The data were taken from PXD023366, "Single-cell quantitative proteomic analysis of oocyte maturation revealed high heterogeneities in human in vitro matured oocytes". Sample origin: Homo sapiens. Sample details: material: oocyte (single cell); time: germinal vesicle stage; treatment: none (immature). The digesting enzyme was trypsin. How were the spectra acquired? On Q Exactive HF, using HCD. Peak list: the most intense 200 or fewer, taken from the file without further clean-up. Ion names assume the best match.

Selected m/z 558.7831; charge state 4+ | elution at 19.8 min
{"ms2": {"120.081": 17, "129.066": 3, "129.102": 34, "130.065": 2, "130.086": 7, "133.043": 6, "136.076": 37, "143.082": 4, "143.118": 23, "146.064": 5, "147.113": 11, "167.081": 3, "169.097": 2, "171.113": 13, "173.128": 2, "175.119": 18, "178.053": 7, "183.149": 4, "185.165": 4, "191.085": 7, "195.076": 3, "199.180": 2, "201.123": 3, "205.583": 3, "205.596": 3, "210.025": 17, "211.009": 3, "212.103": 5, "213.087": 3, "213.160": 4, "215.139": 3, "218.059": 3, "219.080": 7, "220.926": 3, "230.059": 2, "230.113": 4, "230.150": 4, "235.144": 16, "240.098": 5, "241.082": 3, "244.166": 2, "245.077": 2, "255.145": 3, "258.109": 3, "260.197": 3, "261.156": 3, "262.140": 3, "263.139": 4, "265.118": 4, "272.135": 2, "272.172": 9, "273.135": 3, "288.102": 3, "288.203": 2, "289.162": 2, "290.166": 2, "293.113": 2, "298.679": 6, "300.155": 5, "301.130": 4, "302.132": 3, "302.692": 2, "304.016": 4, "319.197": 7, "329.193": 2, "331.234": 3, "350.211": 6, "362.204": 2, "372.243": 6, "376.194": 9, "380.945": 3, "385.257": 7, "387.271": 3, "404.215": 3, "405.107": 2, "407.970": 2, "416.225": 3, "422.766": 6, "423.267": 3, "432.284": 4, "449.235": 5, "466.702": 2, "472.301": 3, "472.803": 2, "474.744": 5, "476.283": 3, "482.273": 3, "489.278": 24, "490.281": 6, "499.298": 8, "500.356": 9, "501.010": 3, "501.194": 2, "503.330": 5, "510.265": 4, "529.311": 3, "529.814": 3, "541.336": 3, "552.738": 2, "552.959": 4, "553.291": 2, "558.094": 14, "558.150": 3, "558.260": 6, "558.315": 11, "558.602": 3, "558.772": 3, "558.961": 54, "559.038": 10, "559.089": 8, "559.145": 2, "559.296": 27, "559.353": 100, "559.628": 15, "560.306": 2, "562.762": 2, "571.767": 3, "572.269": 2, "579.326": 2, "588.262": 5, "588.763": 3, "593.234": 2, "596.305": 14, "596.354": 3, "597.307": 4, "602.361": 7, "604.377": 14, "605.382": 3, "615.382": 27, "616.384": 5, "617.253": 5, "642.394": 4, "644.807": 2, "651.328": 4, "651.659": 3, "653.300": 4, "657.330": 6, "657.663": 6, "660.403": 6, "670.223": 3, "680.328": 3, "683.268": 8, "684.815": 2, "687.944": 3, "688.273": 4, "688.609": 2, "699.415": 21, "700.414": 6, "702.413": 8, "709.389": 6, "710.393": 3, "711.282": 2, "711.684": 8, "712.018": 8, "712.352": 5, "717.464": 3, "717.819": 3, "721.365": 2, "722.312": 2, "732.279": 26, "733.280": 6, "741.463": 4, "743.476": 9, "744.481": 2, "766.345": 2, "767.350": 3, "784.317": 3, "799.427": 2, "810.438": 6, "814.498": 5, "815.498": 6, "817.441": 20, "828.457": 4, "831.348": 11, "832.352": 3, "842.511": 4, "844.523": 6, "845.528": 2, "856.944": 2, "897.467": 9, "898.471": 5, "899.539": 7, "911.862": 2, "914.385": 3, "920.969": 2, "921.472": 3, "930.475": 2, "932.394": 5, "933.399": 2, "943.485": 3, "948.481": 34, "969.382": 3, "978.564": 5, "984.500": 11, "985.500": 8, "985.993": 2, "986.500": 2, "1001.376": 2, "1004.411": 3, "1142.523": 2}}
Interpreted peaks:
175.119 y1
289.162 y2
376.194 y3
489.278 y4
602.361 y5
699.415 y6
350.211 y6^2
828.457 y7
943.485 y8
799.427 y13^2
856.944 y14^2
920.969 y15^2
657.330 y16^3
711.684 y17^3
263.139 b2
767.350 b12^2
272.135 y2-NH3
810.438 y7-H2O
617.253 b5-H2O
235.144 a2
405.107 int C[Carbamidomethyl]DE
482.273 int DRPL
133.043 imm. C(cam)
136.076 imm. Y
490.281 y4 isotope
657.663 y16^3 isotope
700.414 y6 isotope
712.018 y17^3 isotope
712.352 y17^3 2nd isotope
921.472 y15^2 isotope
Hits:
1) VYEQDRPLKC[Carbamidomethyl]DEPILSNR (confidence 0.90)
Mods: carbamidomethylation on C10 | Calculated monoisotopic mass: 2231.1005 Da | Precursor error: +1.3 ppm | Share of listed intensity explained: 18% | Bonds covered: 13 of 17 | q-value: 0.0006 | Source protein: Phosphatidylethanolamine-binding protein 1 (PEBP1, P30086) | Position in protein: 124-141 | Protein's organism: Homo sapiens | Neutral mass: 2231.103 Da | Peptide ends: one end was not made by the enzyme | Stretches of unproven order: R6-C10